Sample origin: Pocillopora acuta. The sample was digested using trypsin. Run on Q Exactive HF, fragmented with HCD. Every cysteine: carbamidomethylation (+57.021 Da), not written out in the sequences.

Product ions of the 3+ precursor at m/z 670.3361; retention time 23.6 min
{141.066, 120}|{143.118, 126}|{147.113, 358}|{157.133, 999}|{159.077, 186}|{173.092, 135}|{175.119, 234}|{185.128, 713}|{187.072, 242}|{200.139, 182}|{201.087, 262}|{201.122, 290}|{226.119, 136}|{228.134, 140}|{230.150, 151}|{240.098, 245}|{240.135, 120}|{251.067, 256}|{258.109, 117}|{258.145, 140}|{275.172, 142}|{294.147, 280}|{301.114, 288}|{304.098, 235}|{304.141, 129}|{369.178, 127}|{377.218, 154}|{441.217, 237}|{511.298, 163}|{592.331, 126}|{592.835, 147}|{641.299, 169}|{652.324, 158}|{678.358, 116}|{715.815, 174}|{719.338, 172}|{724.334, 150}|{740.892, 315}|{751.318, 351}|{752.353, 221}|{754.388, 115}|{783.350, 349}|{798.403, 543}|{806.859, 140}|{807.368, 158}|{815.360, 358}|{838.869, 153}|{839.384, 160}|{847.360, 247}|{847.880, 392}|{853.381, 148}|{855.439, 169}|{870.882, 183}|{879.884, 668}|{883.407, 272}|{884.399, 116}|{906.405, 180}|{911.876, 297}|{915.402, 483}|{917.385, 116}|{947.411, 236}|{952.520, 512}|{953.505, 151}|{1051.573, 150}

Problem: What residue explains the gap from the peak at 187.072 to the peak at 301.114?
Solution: That is a gap of 114.042, so it matches asparagine (N) (residue mass 114.043).

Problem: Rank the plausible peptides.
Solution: {"ADNLDGEDKVAQEIHVQK": "99%"}

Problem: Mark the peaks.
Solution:
ion	m/z
y1	147.113
a2	159.077
b2	187.072
y2-NH3	258.145
y2	275.172
b3	301.114
y6(2+)	377.218
y4	511.298
y13(2+)	740.892
y14(2+)	798.403
y8	952.520

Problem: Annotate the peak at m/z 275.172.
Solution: Identity of m/z 275.172: y2 - the last 2 residues (QK), charge 1+.

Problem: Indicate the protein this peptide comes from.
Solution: Sodium/calcium exchanger membrane region domain-containing protein (pdam_00014720, A0A3M6U3W7, Pocillopora damicornis), residues 338 to 355 (shared; other genes: 1).

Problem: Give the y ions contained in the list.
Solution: y1, y2, y4, y6, y8, y13 and y14.